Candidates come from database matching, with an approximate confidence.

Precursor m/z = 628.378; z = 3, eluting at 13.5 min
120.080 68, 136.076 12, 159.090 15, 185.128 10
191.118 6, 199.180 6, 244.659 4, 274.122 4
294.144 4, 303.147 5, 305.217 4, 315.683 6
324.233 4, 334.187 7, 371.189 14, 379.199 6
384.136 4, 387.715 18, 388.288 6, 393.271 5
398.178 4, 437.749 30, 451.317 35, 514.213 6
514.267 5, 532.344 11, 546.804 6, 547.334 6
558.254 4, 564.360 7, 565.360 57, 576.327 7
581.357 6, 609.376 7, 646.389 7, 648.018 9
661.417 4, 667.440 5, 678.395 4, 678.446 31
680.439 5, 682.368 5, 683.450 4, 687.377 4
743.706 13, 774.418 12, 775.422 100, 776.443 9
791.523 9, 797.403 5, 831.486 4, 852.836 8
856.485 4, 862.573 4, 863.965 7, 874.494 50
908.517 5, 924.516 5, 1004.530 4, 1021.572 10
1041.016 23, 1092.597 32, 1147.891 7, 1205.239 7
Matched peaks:
- 775.422: b4
- 120.080: imm. F
- 565.360: y2
- 874.494: b5
- 451.317: y1
- 1092.597: b7
- 678.446: y3
- 532.344: b2
- 185.128: internal AI
- 1021.572: b6
- 791.523: y4
- 646.389: b3
- 1004.530: b6-NH3
- 856.485: b5-H2O
- 862.573: y5
- 661.417: y3-NH3
Candidate sequences:
  (tmtpro)-LNNEVFAILNK(tmtpro) - 99%
Mods: a TMTpro tag on the N-terminus and a TMTpro tag on K11
Formula: C74[13C]14H145N17[15N]4O23
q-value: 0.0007
Protein match: Cytoplasmic FMR1-interacting protein 2 (CYFIP2, Q96F07)
Residues: 1238-1248
Species: Homo sapiens
Neutral mass: 1882.112 Da
Cleavage: one end was not made by the enzyme
Stretches of unproven order: L1-N2

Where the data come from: The analysed material came from Homo sapiens. Conditions of this sample: run type: fraction series; material: spinal cord tissue; extract: high-pH reversed-phase peptide fraction; fraction: 28. The digesting enzyme was trypsin. Instrument = Orbitrap Astral; fragmentation = HCD.